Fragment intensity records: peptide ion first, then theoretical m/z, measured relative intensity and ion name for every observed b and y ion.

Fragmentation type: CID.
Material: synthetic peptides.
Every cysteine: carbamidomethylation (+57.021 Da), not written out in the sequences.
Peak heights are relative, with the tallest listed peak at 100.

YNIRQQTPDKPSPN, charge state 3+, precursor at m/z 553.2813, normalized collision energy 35
230.114; 7% [y2+]
274.153; 1% [b4++]
278.114; 20% [b2+]
317.146; 3% [y3+]
329.164; 1% [y6++]
338.182; 1% [b5++]
377.690; 30% [y7++]
391.198; 5% [b3+]
402.212; 4% [b6++]
414.198; 4% [y4+]
428.214; 6% [y8++]
452.735; 38% [b7++]
492.243; 2% [y9++]
501.262; 2% [b8++]
547.299; 2% [b4+]
556.273; 1% [y10++]
558.775; 1% [b9++]
622.823; 3% [b10++]
634.323; 31% [y11++]
657.320; 5% [y6+]
671.349; 1% [b11++]
675.357; 3% [b5+]
690.865; 32% [y12++]
714.865; 19% [b12++]
747.887; 11% [y13++]
754.373; 100% [y7+]
763.392; 2% [b13++]
803.416; 5% [b6+]
855.421; 6% [y8+]
904.464; 13% [b7+]
983.479; 1% [y9+]
1001.516; 1% [b8+]
1111.538; 1% [y10+]
1116.543; 1% [b9+]

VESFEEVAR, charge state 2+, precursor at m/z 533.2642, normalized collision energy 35
175.119; 2% [y1+]
229.118; 30% [b2+]
246.156; 5% [y2+]
302.158; 1% [y5++]
316.150; 5% [b3+]
345.224; 4% [y3+]
419.209; 3% [y7++]
463.219; 2% [b4+]
474.267; 10% [y4+]
483.730; 2% [y8++]
592.261; 3% [b5+]
603.310; 15% [y5+]
721.304; 2% [b6+]
750.378; 13% [y6+]
820.372; 5% [b7+]
837.410; 100% [y7+]
891.409; 2% [b8+]
966.453; 4% [y8+]

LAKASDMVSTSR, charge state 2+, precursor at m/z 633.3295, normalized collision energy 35
185.128; 1% [b2+]
262.151; 1% [y2+]
313.223; 4% [b3+]
359.184; 1% [b7++]
363.199; 3% [y3+]
384.261; 20% [b4+]
398.187; 1% [y7++]
450.231; 17% [y4+]
452.234; 1% [b9++]
471.293; 4% [b5+]
477.221; 1% [y9++]
541.269; 100% [y10++]
546.274; 1% [b11++]
549.299; 10% [y5+]
576.788; 25% [y11++]
586.320; 17% [b6+]
680.340; 32% [y6+]
717.360; 4% [b7+]
795.367; 15% [y7+]
816.428; 8% [b8+]
882.399; 61% [y8+]
903.460; 2% [b9+]
953.436; 66% [y9+]
1004.508; 1% [b10+]
1081.531; 6% [y10+]
1091.540; 1% [b11+]
1152.568; 1% [y11+]